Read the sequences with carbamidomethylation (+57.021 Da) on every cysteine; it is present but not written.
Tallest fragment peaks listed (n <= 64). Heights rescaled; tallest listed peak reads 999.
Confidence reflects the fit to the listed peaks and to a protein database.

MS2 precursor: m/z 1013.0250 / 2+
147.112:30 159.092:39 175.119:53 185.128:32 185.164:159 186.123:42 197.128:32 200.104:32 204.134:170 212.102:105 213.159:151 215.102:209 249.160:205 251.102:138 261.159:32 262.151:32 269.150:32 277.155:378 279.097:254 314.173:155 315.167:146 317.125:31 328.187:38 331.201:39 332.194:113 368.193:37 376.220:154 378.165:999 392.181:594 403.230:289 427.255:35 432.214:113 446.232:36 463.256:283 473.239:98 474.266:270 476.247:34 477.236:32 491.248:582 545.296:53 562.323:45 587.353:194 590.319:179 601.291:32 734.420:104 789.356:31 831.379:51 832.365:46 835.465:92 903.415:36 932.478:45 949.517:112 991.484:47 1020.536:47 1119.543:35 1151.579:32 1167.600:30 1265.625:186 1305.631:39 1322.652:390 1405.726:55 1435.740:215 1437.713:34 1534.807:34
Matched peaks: 378.165 b3 | 392.181 internal-DYL | 491.248 b4 | 1322.652 y14 | 277.155 internal-YL | 403.230 y4 | 463.256 a4 | 474.266 y5 | 279.097 internal-DY | 1435.740 y15 | 215.102 b2 | 249.160 internal-YL-CO | 587.353 y6 | 1265.625 y13 | 590.319 b5 | 204.134 y2 | 185.164 internal-LV-CO | 376.220 internal-YLV | 213.159 internal-LV | 315.167 y3-NH3 | 251.102 internal-DY-CO | 332.194 y3 | 949.517 y9 | 734.420 y7 | 473.239 b4-H2O | 835.465 y8 | 1020.536 y10 | 562.323 a5 | 932.478 y9-NH3 | 186.123 y2-H2O | 1305.631 y14-NH3 | 1534.807 y16 | 476.247 internal-NTFL | 1151.579 y11 | 185.128 internal-LA | 261.159 internal-FL | 200.104 internal-AQ | 317.125 internal-MAN | 147.112 y1
Possible identities:
  VDYLVIGGGMANTFLAAQGK | secure
Elemental formula: C91H145N23O27S
Theoretical neutral mass: 2024.0401 Da
Error: -2.3 ppm
Matched intensity: 85%
Cleavages seen: 17 of 19
Measured neutral mass: 2024.035 Da

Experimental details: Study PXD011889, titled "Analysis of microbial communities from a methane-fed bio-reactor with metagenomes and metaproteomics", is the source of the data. Digestion: trypsin. Instrument used: Q Exactive Plus. Fragmentation used: HCD.